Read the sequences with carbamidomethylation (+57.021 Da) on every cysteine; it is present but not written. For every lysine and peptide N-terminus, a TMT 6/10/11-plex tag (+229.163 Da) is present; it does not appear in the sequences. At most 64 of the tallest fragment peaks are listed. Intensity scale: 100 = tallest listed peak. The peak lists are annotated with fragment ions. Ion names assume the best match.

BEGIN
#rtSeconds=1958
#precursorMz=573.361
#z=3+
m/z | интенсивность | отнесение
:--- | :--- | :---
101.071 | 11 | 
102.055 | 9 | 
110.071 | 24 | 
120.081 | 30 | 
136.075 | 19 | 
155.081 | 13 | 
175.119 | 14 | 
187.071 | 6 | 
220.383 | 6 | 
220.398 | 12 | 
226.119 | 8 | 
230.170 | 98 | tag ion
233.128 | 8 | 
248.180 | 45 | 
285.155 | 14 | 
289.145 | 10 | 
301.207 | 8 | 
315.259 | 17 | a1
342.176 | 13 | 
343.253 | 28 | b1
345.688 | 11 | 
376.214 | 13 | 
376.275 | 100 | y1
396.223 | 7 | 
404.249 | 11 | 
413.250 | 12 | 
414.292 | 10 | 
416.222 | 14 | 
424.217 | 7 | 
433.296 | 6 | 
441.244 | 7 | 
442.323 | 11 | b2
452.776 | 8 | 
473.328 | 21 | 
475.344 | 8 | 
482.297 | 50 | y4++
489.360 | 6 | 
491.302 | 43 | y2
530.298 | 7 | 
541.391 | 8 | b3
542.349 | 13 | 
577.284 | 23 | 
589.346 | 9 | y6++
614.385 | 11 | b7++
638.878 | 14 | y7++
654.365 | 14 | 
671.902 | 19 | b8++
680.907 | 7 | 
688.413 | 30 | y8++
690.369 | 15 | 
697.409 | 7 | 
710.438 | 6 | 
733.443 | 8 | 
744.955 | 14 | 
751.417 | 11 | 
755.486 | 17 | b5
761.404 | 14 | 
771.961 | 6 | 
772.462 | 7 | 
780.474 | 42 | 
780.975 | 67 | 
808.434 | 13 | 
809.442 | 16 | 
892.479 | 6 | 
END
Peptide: IVVVDKDDK
Probability: 99%
PTMs: only the fixed ones | Explained intensity: 40% | Cleavages seen: 6 of 8 | Measured neutral mass: 1717.061 Da

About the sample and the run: Sample from Oceanidesulfovibrio marinus. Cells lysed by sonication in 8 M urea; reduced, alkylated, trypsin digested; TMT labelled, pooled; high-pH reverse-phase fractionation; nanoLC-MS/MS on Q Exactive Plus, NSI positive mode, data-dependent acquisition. Sample details: run type: fraction series; strain: CS1; material: cells. Proteins were subjected to digestion with trypsin. Instrument: Q Exactive Plus (fragmentation by HCD).